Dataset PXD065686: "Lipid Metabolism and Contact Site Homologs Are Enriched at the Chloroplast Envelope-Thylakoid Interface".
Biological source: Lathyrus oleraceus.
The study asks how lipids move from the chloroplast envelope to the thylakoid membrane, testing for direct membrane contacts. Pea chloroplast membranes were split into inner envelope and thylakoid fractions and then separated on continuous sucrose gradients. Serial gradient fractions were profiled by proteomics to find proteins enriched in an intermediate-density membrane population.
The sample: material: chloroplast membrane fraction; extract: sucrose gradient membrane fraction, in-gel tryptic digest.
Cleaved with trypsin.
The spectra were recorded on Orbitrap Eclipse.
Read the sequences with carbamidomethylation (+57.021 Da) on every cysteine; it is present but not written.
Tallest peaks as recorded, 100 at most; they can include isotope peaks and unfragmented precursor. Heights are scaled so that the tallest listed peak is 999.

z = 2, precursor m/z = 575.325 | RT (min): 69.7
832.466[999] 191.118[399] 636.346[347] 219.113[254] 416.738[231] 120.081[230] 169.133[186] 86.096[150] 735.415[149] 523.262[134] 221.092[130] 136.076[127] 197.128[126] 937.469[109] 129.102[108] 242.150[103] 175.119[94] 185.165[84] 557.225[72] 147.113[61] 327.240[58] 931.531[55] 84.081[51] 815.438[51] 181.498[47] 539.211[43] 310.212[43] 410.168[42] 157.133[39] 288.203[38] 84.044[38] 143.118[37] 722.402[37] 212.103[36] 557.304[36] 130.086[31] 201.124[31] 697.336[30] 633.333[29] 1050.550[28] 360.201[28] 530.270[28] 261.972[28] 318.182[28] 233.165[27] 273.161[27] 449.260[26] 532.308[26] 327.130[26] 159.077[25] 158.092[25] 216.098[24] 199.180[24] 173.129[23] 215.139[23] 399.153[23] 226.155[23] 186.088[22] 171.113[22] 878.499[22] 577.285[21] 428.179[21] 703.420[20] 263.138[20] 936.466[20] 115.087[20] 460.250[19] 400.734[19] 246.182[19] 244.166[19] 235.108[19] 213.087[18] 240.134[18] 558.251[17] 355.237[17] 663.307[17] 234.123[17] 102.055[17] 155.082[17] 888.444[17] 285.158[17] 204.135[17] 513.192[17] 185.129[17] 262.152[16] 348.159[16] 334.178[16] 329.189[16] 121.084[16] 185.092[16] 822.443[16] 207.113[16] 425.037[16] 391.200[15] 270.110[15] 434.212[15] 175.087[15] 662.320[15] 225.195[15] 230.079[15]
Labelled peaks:
175.119 → y1
360.201 → y3
523.262 → y4
636.346 → y5
735.415 → y6
832.466 → y7
416.738 → y7 2+
931.531 → y8
219.113 → b2
318.182 → b3
158.092 → y1-NH3
815.438 → y7-NH3
191.118 → a2
169.133 → int(VP-CO)
186.088 → int(NA)
197.128 → int(VP)
310.212 → int(PVL)
391.200 → int(LYN)
86.096 → Imm-L/I
120.081 → Imm-F
136.076 → Imm-Y
121.084 → Imm-F isotope
Call: AFVPVLYNAR
Assignment confidence: 0.99
Modifications: none | Formula: C55H84N14O13 | Share of listed intensity explained: 61% | Cleavages seen: 7 of 9 | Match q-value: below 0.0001 | Species: Pisum sativum | Precursor neutral mass: 1148.635 Da